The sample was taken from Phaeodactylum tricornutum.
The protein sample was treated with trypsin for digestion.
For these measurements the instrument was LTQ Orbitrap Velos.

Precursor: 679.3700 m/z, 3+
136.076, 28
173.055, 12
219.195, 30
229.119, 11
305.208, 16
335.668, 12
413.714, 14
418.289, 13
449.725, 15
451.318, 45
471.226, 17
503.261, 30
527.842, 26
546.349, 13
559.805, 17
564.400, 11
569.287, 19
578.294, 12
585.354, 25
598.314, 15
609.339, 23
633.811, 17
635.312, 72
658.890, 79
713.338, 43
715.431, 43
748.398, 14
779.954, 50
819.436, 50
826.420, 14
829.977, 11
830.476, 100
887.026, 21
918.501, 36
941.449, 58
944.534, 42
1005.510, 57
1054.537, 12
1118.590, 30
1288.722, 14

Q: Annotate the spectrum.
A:
635.312  y5
748.398  y6
819.436  y7
918.501  y8
418.289  b1
546.349  b2
1005.510  b6
1118.590  b7
1288.722  b9

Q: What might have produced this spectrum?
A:
1) (+304.21)-LQTENDIVALPFTDR: secure

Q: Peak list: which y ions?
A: y5, y6, y7 and y8.

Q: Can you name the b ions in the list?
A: b1, b2, b6, b7 and b9.

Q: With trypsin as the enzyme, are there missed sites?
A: Zero.